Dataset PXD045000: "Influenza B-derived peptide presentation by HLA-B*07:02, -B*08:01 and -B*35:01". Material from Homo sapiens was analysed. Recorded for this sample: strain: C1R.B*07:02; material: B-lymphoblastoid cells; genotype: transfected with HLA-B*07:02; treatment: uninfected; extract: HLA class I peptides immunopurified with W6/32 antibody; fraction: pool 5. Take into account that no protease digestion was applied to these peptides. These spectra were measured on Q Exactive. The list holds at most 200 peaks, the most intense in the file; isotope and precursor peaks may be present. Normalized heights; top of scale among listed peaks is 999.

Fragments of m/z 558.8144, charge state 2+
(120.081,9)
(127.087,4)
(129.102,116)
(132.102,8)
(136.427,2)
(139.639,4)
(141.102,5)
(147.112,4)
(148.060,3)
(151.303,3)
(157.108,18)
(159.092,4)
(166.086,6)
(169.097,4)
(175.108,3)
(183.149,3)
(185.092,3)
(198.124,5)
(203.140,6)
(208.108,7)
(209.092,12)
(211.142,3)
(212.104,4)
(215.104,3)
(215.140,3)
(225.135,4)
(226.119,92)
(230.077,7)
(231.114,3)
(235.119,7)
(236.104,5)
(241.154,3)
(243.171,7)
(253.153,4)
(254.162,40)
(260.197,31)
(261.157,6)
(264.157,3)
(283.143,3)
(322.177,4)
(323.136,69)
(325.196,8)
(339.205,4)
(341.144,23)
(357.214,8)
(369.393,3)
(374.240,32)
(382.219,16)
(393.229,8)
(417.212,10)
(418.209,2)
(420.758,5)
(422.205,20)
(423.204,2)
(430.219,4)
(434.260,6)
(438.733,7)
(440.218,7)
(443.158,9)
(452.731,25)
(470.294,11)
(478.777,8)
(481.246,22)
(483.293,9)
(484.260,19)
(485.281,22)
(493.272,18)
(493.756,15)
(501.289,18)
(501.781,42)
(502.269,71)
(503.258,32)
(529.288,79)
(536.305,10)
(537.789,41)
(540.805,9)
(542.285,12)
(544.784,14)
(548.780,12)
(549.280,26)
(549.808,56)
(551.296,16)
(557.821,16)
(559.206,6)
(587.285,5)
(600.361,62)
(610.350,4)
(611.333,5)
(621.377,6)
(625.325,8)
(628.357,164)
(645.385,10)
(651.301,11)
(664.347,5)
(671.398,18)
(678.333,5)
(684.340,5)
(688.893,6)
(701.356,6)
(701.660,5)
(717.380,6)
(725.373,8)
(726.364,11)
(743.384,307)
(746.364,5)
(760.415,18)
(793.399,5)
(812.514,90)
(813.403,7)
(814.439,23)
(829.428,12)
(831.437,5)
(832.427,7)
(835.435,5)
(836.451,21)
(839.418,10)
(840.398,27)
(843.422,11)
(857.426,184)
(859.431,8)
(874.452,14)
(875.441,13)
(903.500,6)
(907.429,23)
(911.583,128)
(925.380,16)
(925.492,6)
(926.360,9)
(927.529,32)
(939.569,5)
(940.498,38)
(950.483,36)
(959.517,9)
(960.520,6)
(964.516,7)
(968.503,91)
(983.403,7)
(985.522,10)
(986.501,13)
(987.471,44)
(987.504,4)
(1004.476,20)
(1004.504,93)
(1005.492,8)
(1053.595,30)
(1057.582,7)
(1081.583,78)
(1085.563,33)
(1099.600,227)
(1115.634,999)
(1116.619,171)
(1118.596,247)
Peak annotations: y1 132.102 | y2 260.197 | y3 374.240 | b2 254.162 | b3 325.196 | b4 382.219 | b5 529.288 | b6 628.357 | b7 743.384 | b8 857.426 | b9 985.522 | y2-NH3 243.171 | y3-NH3 357.214 | b6-H2O 610.350 | b6-NH3 611.333 | b7-H2O 725.373 | b7-NH3 726.364 | b8-H2O 839.418 | b8-NH3 840.398 | b9-NH3 968.503 | b9-H2O^2 484.260 | a5 501.289 | a6 600.361 | a8 829.428 | p-H2O^2 549.808 | p 1116.619 | internal PAG 226.119 | internal PAGFVD 587.285 | imm. F 120.081
Possible peptides:
1. RPAGFVDNKL, very high
Precursor mass error: +4.9 ppm
Backbone bonds with an ion: 8 of 9
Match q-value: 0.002
Protein match: Nuclear valosin-containing protein-like (NVL, O15381)
Likely co-fragmented peptide: GPQWRPHQL [z=2] - b3 283.143 | b5 625.325 | y6 836.451 | b7 859.431 | y7 964.516